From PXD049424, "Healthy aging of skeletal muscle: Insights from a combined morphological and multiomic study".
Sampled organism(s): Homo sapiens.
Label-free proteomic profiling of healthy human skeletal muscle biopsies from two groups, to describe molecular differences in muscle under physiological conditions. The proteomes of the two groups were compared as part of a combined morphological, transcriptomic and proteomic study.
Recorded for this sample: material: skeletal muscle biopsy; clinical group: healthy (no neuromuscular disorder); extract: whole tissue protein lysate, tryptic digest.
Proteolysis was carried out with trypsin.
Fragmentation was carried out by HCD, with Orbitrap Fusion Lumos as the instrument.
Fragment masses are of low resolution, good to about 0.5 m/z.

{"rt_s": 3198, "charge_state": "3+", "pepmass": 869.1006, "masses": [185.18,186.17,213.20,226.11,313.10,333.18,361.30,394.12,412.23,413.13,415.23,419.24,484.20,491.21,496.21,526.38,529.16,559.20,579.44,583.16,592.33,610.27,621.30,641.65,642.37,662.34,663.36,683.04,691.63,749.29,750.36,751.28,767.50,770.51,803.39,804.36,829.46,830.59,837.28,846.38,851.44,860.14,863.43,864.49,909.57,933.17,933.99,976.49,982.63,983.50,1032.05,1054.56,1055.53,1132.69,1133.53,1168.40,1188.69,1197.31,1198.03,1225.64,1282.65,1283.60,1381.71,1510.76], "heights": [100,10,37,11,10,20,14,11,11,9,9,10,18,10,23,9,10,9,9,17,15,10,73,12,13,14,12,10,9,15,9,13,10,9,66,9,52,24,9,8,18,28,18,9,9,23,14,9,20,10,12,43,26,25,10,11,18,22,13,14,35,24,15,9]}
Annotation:
mz,ion
185.18,a2+
213.20,b2+
333.18,y2+
415.23,y6++
496.21,y3+
642.37,b7+
662.34,b13++
691.63,y12++
767.50,b16-H2O++
829.46,y6+
830.59,y6+ M+1
863.43,precursor-H2O+++
933.17,y16++
982.63,y17++
1032.05,y18++
1054.56,y8+
1132.69,y21++
1197.31,y22++
1225.64,y10+
1282.65,y11+
1283.60,y11+ M+1
1381.71,y12+
Peptide call: LVEGGSVVFGC[Trioxidation]QVGGNPKPHVYWK
Conf.: highly likely
Other possibilities: none close
Molecular formula: C118H177N31O34S
Calculated monoisotopic mass: 2604.2795 Da
Mass error: +0.2 ppm
Cleavages seen: 12 of 23
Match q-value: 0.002
Protein's organism: Homo sapiens
Neutral mass: 2604.280 Da